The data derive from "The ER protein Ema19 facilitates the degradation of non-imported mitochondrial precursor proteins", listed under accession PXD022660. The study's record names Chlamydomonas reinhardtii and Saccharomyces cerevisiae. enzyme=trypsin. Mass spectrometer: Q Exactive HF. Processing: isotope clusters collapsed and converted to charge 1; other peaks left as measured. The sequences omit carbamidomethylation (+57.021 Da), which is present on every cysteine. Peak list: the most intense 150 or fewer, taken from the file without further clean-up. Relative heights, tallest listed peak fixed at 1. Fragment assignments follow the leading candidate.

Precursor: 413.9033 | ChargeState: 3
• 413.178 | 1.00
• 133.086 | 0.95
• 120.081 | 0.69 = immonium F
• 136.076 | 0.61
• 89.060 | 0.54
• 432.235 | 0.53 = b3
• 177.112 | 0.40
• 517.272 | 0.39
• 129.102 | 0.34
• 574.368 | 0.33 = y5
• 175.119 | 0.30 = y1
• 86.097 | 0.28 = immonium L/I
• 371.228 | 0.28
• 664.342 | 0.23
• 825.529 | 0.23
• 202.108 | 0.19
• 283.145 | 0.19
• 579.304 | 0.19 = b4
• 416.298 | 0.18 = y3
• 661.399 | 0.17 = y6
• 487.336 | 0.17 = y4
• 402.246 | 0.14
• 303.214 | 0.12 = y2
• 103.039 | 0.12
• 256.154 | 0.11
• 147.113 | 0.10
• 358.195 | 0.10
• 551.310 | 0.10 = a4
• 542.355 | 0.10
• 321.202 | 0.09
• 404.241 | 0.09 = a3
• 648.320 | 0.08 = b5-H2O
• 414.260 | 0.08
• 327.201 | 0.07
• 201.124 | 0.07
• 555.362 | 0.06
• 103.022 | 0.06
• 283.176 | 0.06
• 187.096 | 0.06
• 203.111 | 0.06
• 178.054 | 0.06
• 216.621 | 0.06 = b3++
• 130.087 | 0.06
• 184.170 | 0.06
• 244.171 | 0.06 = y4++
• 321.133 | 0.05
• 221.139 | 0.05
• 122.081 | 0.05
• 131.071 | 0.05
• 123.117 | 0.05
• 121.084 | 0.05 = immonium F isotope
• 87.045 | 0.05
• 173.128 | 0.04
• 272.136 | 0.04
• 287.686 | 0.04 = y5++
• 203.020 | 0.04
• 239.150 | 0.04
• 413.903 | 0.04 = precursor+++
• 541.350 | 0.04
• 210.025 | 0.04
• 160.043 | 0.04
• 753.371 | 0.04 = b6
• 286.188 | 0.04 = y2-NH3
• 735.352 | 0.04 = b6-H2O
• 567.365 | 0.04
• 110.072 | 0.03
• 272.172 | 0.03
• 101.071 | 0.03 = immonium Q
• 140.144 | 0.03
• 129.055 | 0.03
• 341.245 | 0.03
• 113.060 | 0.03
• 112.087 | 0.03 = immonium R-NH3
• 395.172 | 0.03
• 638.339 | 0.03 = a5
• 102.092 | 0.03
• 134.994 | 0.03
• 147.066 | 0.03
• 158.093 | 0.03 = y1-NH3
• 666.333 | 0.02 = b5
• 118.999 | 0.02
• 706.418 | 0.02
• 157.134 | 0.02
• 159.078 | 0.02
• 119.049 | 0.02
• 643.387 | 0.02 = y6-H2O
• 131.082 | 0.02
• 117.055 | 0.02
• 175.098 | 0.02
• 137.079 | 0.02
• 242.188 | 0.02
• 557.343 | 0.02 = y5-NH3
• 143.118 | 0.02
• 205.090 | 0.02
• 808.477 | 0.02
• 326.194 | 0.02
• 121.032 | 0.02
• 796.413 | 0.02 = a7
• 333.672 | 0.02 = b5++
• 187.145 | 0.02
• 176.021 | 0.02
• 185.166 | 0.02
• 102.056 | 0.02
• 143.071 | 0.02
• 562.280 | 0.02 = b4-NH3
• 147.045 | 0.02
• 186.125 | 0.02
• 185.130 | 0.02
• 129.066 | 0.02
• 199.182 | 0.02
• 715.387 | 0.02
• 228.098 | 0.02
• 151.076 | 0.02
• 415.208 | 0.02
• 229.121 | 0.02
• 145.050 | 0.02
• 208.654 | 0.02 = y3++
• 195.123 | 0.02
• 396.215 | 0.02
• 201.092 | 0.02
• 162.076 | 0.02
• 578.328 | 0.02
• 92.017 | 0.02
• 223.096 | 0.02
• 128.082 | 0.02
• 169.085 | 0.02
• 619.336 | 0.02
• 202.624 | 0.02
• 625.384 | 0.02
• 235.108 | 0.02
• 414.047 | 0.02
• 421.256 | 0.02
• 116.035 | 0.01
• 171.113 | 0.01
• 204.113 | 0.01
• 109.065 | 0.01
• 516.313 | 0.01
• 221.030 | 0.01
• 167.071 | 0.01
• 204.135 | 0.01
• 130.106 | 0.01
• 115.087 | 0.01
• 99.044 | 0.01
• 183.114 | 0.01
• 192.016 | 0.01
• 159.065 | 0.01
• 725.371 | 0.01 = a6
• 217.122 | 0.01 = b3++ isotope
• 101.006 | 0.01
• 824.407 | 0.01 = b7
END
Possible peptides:
  RFQFSSALKR, probability 99%
Molecular formula: C56H90N18O14
Calculated monoisotopic mass: 1238.6884 Da
Precursor error: -0.3 ppm
Cleavages seen: 7 of 9
Species: Saccharomyces cerevisiae
Order taken from the database: R1-Q3